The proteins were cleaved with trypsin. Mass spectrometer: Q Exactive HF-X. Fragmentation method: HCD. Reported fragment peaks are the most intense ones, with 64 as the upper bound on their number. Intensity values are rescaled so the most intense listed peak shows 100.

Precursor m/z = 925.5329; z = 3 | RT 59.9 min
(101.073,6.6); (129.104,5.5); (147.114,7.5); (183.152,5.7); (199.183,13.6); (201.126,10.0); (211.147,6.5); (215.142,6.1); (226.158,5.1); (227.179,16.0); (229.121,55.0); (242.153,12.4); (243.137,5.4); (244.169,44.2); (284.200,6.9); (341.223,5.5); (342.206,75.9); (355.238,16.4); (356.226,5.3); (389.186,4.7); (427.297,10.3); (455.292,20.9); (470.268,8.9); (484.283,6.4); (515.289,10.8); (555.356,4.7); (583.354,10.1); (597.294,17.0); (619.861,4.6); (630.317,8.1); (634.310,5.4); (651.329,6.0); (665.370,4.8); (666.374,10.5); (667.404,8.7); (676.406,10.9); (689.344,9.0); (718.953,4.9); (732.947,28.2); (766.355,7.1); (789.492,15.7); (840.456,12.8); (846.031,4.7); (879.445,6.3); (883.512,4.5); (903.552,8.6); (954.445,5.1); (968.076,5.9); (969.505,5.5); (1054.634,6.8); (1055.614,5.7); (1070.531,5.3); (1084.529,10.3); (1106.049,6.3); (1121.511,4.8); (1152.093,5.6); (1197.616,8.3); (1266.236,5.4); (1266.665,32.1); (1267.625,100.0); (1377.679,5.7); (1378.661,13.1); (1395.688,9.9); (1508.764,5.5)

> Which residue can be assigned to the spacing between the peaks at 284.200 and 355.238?
That is a gap of 71.038, so it matches alanine (A) (residue mass 71.037).

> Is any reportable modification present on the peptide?
Yes, record deamidation on N21.

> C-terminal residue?
The residue is lysine (K).

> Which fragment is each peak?
147.114 = y1; 244.169 = y2; 515.289 = y5; 630.317 = y6; 840.456 = y8; 969.505 = y9; 1084.529 = y10; 1197.616 = y11; 284.200 = b3; 355.238 = b4; 1054.634 = b10; 619.861 = b12(2+); 676.406 = b13(2+); 732.947 = b14(2+); 789.492 = b15(2+); 846.031 = b16(2+); 903.552 = b17(2+); 968.076 = b18(2+); 129.104 = y1-H2O; 226.158 = y2-H2O; 667.404 = b13-H2O(2+); 242.153 = int. GIA; 342.206 = int. ILD; 427.297 = int. SLLI; 455.292 = int. LILD; 597.294 = int. PLN(deam)GVD; 101.073 = immonium Q

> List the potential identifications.
LGIAQAIIHHPSLLILDEPLN(deam)GVDPK
How sure: firm
Competing matches: none

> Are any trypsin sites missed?
None.

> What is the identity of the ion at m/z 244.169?
The ion at m/z 244.169 is y2, corresponding to the last 2 residues (PK), charge 1+.